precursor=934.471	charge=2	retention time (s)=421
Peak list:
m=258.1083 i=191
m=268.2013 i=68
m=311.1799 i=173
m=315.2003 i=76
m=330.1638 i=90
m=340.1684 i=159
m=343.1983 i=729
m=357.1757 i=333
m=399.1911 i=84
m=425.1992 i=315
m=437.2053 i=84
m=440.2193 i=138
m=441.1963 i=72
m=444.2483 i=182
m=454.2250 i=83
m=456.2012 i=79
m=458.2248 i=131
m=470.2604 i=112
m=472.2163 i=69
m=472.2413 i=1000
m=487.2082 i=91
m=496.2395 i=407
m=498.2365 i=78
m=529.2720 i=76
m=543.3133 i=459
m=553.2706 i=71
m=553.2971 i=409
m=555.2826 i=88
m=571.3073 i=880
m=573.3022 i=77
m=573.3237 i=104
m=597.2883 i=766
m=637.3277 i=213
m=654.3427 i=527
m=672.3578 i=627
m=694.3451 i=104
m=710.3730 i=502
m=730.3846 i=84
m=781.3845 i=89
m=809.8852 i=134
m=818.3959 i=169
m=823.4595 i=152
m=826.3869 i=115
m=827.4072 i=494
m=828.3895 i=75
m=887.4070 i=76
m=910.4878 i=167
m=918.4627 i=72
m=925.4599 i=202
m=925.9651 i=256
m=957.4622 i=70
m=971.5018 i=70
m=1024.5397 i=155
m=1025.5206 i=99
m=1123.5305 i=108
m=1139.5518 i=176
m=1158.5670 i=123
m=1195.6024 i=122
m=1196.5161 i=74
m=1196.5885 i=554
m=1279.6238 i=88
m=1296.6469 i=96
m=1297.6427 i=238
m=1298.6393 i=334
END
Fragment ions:
* 425.1992 = y_3 +DYK
* 496.2395 = y_4 +A
* 597.2883 = y_5 +T
* 710.3730 = y_6 +I
* 823.4595 = y_7 +I
* 910.4878 = y_8 +S
* 1024.5397 = y_9 +N
* 1139.5518 = y_10 +N(deam)
* 1196.5885 = y_11 +G
* 1297.6427 = y_12 +T
* 827.4072 = y_15++ +QEV
* 343.1983 = b_3 +TLQ
* 472.2413 = b_4 +E
* 571.3073 = b_5 +V
* 672.3578 = b_6 +T
* 1158.5670 = b_11
* 1279.6238 = y_12-H2O
* 818.3959 = y_15-H2O++
* 454.2250 = b_4-H2O
* 553.2971 = b_5-H2O
* 654.3427 = b_6-H2O
* 826.3869 = b_8-H2O
* 315.2003 = a_3
* 444.2483 = a_4
* 543.3133 = a_5
* 925.4599 = precursor-H2O++
* 925.9651 = precursor-NH3++
* 258.1083 = QE internal
* 330.1638 = EVT internal
* 357.1757 = QEV internal
* 458.2248 = QEVT internal
* 470.2604 = LQEV internal
* 1298.6393 = y_12 iso1
Possible sequences:
1. TLQEVTGN(deam)NSIITADYK (favoured)
2. TLQEVTGNN(deam)SIITADYK (outside chance)
The peaks do not settle the modification site.
From protein: Carbohydrate binding family 6 (Cthe_2193, A3DHG6) | Residues: 536-552 | Organism: Acetivibrio thermocellus | Measured neutral mass: 1866.927 Da

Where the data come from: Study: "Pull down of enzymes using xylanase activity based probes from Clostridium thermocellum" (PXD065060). Origin (species): Acetivibrio thermocellus DSM 2360. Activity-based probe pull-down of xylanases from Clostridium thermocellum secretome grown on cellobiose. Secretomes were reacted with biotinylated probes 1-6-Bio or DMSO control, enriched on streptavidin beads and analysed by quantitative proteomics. Peptides were produced with trypsin as the protease. Acquisition was done on timsTOF HT.